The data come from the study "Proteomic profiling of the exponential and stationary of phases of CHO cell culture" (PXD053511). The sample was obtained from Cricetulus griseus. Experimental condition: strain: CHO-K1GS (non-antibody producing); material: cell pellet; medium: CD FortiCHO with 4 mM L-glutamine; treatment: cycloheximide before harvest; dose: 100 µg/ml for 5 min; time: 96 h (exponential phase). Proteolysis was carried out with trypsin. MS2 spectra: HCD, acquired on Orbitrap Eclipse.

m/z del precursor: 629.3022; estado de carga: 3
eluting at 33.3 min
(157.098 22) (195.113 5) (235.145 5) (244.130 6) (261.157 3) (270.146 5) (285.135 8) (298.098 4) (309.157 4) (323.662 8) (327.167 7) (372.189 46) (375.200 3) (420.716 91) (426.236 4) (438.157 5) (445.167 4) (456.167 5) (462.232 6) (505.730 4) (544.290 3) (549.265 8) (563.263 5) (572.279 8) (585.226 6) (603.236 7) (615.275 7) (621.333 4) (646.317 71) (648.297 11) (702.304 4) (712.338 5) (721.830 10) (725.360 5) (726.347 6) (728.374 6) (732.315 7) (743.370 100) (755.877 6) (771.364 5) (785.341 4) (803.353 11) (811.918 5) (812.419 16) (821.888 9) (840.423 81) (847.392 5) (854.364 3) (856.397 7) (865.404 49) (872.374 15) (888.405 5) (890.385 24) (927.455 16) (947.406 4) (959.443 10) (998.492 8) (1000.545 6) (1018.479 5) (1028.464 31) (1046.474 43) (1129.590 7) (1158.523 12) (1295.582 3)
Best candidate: GVSTVFHC[Carbamidomethyl]ASPPPSSNNK (secure)
Molecular formula: C80H124N24O27S
Calculated mass: 1884.8788 Da
Error: +3.1 ppm
Bonds covered: 15 of 17
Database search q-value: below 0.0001
Matched peaks: {"y7": 743.370, "y8^2": 420.716, "y8": 840.423, "y6": 646.317, "y16^2": 865.404, "y7^2": 372.189, "b10": 1046.474, "b10-18": 1028.464, "b2": 157.098, "y9": 927.455, "y11": 1158.523, "y12^2": 648.297, "y13^2": 721.830, "b9": 959.443, "y15^2": 821.888, "int FH": 285.135, "y10": 998.492, "y5": 549.265, "y6^2": 323.662, "y16-18^2": 856.397, "b4-18": 327.167, "b3": 244.130, "y7-17": 726.347, "b7": 728.374, "y4": 462.232, "y14^2": 771.364, "a10": 1018.479, "b8": 888.405, "int HC[Carbamidomethyl]AS": 456.167, "int PP": 195.113, "y7-18": 725.360, "b11-18^2": 563.263, "int HC[Carbamidomethyl]": 298.098, "int FHC[Carbamidomethyl]": 445.167, "b5-18": 426.236, "y2": 261.157, "y3": 375.200, "y12": 1295.582}